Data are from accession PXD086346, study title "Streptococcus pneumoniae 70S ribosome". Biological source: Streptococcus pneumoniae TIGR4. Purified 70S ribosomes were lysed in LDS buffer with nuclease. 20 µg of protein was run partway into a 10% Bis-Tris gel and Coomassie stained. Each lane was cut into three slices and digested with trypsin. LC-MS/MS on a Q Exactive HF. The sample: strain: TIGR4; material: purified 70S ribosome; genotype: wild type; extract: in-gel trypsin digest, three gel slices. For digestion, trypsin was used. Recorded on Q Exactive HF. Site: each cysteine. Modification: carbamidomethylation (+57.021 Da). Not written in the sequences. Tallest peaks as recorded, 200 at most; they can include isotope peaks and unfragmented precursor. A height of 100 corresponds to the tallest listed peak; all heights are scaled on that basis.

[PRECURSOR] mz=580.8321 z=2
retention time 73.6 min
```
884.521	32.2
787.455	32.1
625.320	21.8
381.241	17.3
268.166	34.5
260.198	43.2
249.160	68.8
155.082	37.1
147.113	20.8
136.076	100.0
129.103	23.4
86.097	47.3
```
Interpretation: YLPGLIEDLK, very likely
PTMs: none; Monoisotopic mass: 1159.6489 Da; Precursor error: +0.7 ppm; Matched intensity: 96%; Bonds covered: 4 of 9; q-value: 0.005; Protein: Glycosyl transferase (SP_0102, A0A0H2UMY4); Species: Streptococcus pneumoniae; Order not shown by the fragments: Y1-L2, G4-D8
Peak labels: 136.076 is imm. Y, 249.160 is a2, 86.097 is imm. L/I, 260.198 is y2, 155.082 is internal PG, 268.166 is internal LPG, 884.521 is y8, 787.455 is y7, 129.103 is y1-H2O, 625.320 is internal PGLIED, 147.113 is y1